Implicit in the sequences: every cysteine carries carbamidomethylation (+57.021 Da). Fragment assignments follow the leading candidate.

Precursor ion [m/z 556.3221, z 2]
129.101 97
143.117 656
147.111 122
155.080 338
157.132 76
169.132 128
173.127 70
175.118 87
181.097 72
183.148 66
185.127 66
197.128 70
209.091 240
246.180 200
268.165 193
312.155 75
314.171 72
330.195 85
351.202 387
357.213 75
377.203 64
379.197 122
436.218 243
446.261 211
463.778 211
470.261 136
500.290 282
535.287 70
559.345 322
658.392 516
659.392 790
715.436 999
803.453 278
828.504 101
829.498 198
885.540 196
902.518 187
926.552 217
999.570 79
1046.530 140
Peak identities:
* 147.11 = y_1 +K
* 246.18 = y_2 +V
* 446.26 = y_4 +AE
* 559.35 = y_5 +I
* 715.44 = y_7 +GV
* 885.54 = y_9 +GI
* 129.10 = y_1-H2O
* 357.21 = y_3-H2O
* 209.09 = b_2-H2O
* 379.20 = b_4-H2O
* 436.22 = b_5-H2O
* 535.29 = b_6-H2O
* 268.17 = internal PGI
* 314.17 = internal IAE
Best hit: EPGIGVIAEVK
ID confidence: 99%
Modified residues: none; Matched intensity: 37%; Bonds covered: 6 of 10; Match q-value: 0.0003; Protein: Indole-3-glycerol phosphate synthase (trpC, P9WFX7); Residues: 49-59; Residues whose order the peaks leave open: E1-P2, G3-I4, G5-V6, A8-E9

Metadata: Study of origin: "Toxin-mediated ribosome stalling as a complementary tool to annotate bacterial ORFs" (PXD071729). This one is from Mycobacterium tuberculosis H37Rv. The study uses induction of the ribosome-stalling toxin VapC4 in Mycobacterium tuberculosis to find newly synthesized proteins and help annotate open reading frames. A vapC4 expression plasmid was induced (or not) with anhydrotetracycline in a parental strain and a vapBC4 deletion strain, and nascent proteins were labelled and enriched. The proteins underwent trypsin digestion. The mass spectrometer used for acquisition was Orbitrap Eclipse.